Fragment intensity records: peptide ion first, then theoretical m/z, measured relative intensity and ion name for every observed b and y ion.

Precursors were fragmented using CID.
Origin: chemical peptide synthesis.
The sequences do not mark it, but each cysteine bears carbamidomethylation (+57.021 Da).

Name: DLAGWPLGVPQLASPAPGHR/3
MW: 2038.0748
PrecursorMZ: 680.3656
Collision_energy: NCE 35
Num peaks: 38
229.1183 12 b2
233.6297 1 y4++
269.1483 1 y5++
300.1554 11 b3
312.1779 1 y2
317.6746 3 y6++
357.1768 17 b4
361.1906 2 y7++
369.1993 1 y3
396.7092 1 y8++
466.2521 4 y4
517.2805 3 y10++
537.2892 1 y5
543.2562 159 b5
565.8069 16 y11++
615.3411 6 y12++
634.3420 13 y6
640.3090 11 b6
643.8518 35 y13++
700.3939 11 y14++
721.3740 6 y7
748.9202 999 y15++
753.3930 6 b7
792.4111 7 y8
810.4145 4 b8
841.9599 80 y16++
870.4706 160 y17++
905.9892 128 y18++
909.4828 7 b9
962.5312 1 y19++
1006.5356 2 b10
1033.5537 1 y10
1130.6066 6 y11
1134.5942 5 b11
1229.6749 1 y12
1318.7155 1 b13
1405.7474 1 b14
1573.8373 1 b16

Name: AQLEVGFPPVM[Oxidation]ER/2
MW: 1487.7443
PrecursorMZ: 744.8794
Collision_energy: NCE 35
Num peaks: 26
304.1616 23 y2
313.1870 44 b3
372.6891 7 y6++
442.2296 109 b4
446.2233 3 y7++
451.1969 161 y3
474.7340 11 y8++
524.2682 102 y9++
541.2980 269 b5
550.2654 12 y4
598.3195 223 b6
645.3315 201 y11++
647.3181 114 y5
709.3608 33 y12++
744.3709 4 y6
745.3879 1 b7
842.4407 52 b8
891.4393 349 y7
939.4935 8 b9
948.4608 999 y8
1038.5619 144 b10
1047.5292 346 y9
1176.5718 100 y10
1185.5973 31 b11
1289.6559 52 y11
1314.6399 28 b12

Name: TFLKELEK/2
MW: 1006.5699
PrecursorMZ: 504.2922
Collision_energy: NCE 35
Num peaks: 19
147.1128 26 y1
245.6548 1 b4++
249.1234 312 b2
276.1554 27 y2
323.6921 2 y5++
362.2074 50 b3
366.7182 1 b6++
380.2342 144 y6++
389.2395 104 y3
431.2395 6 b7++
453.7684 182 y7++
490.3024 15 b4
518.2820 141 y4
619.3450 69 b5
646.3770 382 y5
732.4291 52 b6
759.4611 999 y6
861.4716 193 b7
906.5295 16 y7

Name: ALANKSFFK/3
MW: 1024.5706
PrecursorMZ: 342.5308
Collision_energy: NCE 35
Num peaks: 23
147.1128 2 y1
185.1284 116 b2
221.1284 1 y3++
249.6554 2 b5++
256.1656 5 b3
264.6445 7 y4++
293.1714 2 b6++
294.1812 5 y2
328.6920 3 y5++
366.7056 1 b7++
370.2085 1 b4
385.7134 30 y6++
421.2320 999 y7++
440.2398 1 b8++
441.2496 6 y3
477.7740 84 y8++
498.3035 2 b5
528.2817 8 y4
585.3355 1 b6
656.3766 4 y5
732.4039 1 b7
770.4196 1 y6
841.4567 1 y7

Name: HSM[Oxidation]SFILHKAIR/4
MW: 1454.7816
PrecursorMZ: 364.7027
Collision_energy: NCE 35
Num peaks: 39
113.0527 1 b2++
163.1165 2 y4+++
175.1190 31 y1
180.1237 7 y3++
186.5704 14 b3++
225.0982 16 b2
230.0865 20 b4++
244.1712 27 y4++
246.4975 16 y6+++
284.1922 41 y7+++
288.2030 27 y2
303.6207 44 b5++
312.7007 123 y5++
323.8252 15 b8+++
333.2150 44 y8+++
359.2401 48 y3
360.1627 3 b6++
369.2427 118 y6++
372.1336 18 b3
390.2026 14 b10+++
411.2375 24 y10+++
416.7047 39 b7++
425.7847 999 y7++
427.8973 12 b11+++
440.2482 19 y11+++
459.1656 108 b4
485.2342 17 b8++
487.3351 73 y4
499.3189 118 y8++
542.8349 32 y9++
549.2817 5 b9++
606.2341 33 b5
616.3526 5 y10++
624.3940 9 y5
641.3423 2 b11++
719.3181 3 b6
737.4781 1 y6
832.4022 2 b7
850.5621 1 y7

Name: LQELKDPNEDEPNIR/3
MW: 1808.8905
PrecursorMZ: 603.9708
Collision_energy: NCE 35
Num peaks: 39
175.1190 2 y1
242.1499 113 b2
250.1530 17 y4++
288.2030 3 y2
306.6894 1 b5++
314.6743 1 y5++
364.2029 1 b6++
371.1925 40 b3
372.1878 9 y6++
402.2459 6 y3
412.7292 2 b7++
436.7090 5 y7++
469.7507 19 b8++
484.2766 19 b4
493.7305 3 y8++
499.2987 156 y4
534.2720 31 b9++
542.2569 75 y9++
612.3715 4 b5
628.3413 54 y5
656.3068 69 b11++
663.8179 86 y11++
720.3599 194 y12++
727.3985 36 b6
743.3682 84 y6
761.8546 2 b13++
784.8812 999 y13++
818.3967 5 b14++
824.4512 1 b7
848.9105 22 y14++
872.4108 23 y7
938.4942 14 b8
986.4537 3 y8
1067.5367 5 b9
1083.5065 13 y9
1182.5637 4 b10
1198.5334 7 y10
1311.6063 3 b11
1326.6284 1 y11

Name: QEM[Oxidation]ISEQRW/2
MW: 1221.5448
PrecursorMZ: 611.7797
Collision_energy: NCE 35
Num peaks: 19
205.0972 102 y1
258.1085 69 b2
353.1694 20 y5++
361.1983 256 y2
405.1439 60 b3
483.2291 175 y7++
489.2568 444 y3
509.7347 587 b8++
518.2279 142 b4
547.7504 35 y8++
605.2599 38 b5
618.2994 181 y4
705.3315 999 y5
734.3026 58 b6
818.4155 262 y6
862.3611 22 b7
965.4509 133 y7
1018.4622 105 b8
1094.4935 9 y8

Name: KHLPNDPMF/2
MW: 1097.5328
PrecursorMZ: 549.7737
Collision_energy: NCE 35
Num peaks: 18
166.0863 22 y1
266.1612 100 b2
297.1267 40 y2
353.1876 5 b6++
379.2452 599 b3
394.1795 653 y3
401.7140 28 b7++
467.2342 728 b8++
476.2980 30 b4
509.2065 37 y4
590.3409 28 b5
623.2494 12 y5
705.3679 999 b6
720.3021 852 y6
802.4206 27 b7
833.3862 227 y7
933.4611 108 b8
970.4451 10 y8

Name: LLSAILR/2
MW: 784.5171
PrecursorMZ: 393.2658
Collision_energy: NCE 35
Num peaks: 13
175.1190 14 y1
227.1754 448 b2
236.6657 1 y4++
280.1818 9 y5++
288.2030 35 y2
314.2074 37 b3
336.7238 6 y6++
401.2871 54 y3
472.3242 53 y4
498.3286 19 b5
559.3562 999 y5
611.4127 11 b6
672.4403 28 y6

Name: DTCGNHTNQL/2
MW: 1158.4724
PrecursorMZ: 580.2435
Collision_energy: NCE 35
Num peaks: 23
217.0819 24 b2
260.1605 49 y2
343.1216 7 b6++
374.2034 20 y3
377.1125 30 b3
392.1908 4 y7++
393.6454 7 b7++
434.1340 21 b4
450.6669 53 b8++
472.2061 291 y8++
475.2511 36 y4
514.6962 999 b9++
522.7300 98 y9++
548.1769 69 b5
612.3100 27 y5
685.2358 62 b6
726.3529 14 y6
783.3744 122 y7
786.2835 54 b7
900.3265 165 b8
943.4050 61 y8
1028.3850 33 b9
1044.4528 1 y9

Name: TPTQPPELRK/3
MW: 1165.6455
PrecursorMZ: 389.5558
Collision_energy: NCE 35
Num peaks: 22
147.1128 61 y1
152.1106 3 y2++
199.1077 373 b2
208.6526 95 y3++
273.1739 1 y4++
300.1554 12 b3
303.2139 37 y2
321.7003 55 y5++
370.2267 420 y6++
416.2980 75 y3
428.2140 107 b4
434.2560 20 y7++
484.7798 906 y8++
510.7773 83 b9++
525.2667 143 b5
533.3062 999 y9++
545.3406 141 y4
622.3195 11 b6
642.3933 128 y5
739.4461 228 y6
751.3621 39 b7
864.4462 3 b8

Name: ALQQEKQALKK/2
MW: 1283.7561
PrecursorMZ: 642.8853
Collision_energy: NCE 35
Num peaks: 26
185.1284 23 b2
275.2078 219 y2
294.1974 2 y5++
313.1870 123 b3
349.6952 9 b6++
358.2449 15 y6++
388.2918 98 y3
413.7245 25 b7++
441.2456 159 b4
449.2431 46 b8++
459.3289 205 y4
486.7955 54 y8++
505.7851 14 b9++
550.8248 387 y9++
570.2882 511 b5
587.3875 253 y5
607.3668 297 y10++
698.3832 219 b6
715.4825 489 y6
826.4418 417 b7
844.5251 323 y7
897.4789 304 b8
972.5837 344 y8
1010.5629 999 b9
1100.6422 106 y9
1138.6578 299 b10